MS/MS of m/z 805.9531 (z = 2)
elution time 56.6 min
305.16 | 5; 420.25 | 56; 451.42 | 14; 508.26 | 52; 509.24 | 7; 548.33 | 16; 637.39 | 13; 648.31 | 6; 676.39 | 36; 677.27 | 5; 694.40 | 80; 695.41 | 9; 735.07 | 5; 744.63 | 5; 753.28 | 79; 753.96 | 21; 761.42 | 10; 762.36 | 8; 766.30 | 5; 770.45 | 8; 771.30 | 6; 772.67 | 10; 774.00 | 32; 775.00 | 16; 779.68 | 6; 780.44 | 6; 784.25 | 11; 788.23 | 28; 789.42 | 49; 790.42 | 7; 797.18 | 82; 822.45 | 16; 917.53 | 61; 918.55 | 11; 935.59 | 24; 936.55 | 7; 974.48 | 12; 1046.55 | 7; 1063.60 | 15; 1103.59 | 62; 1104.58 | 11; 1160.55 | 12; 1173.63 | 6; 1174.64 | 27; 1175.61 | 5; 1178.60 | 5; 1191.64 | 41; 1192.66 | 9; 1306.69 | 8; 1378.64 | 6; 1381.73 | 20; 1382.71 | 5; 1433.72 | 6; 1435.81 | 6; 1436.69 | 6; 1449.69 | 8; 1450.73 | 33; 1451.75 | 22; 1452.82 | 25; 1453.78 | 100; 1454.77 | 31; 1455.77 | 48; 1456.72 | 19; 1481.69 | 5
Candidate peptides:
  [TMTpro]-DQQLQGEGK[TMTpro] (99%)
PTMs: a TMTpro tag on the N-terminus and a TMTpro tag on K9
Chemical formula: C56[13C]14H117N15[15N]4O23
Theoretical neutral mass: 1609.8921 Da
Error: -0.3 ppm
Matched intensity: 55%
Bonds covered: 8 of 8
Specificity: one end was not made by the enzyme
Order not shown by the fragments: none
Identified fragments: 451.42 is y1, 508.26 is y2, 637.39 is y3, 694.40 is y4, 822.45 is y5, 935.59 is y6, 1063.60 is y7, 1191.64 is y8, 420.25 is b1, 548.33 is b2, 676.39 is b3, 789.42 is b4, 917.53 is b5, 974.48 is b6, 1103.59 is b7, 1160.55 is b8, 1046.55 is y7-NH3, 1173.63 is y8-H2O, 1174.64 is y8-NH3, 648.31 is a3, 761.42 is a4, 797.18 is precursor-H2O 2+, 509.24 is y2 isotope, 677.27 is b3 isotope, 695.41 is y4 isotope, 790.42 is b4 isotope, 936.55 is y6 isotope, 1104.58 is b7 isotope, 1175.61 is y8-NH3 isotope, 1192.66 is y8 isotope

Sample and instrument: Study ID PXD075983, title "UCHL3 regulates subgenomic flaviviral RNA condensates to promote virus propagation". Species of origin: Homo sapiens. The sample: strain: HEK293; material: streptavidin pulldown of cell lysate; extract: biotinylated proteins (BASU proximity labelling, streptavidin enrichment); mixed conditions: ZIKV sfRNA-BoxB or control RNA motif, Zika virus or mock infection. Digestion protease: trypsin. Instrument: Q Exactive HF (fragmentation by CID). MS2 resolution: low (0.5 m/z tolerance).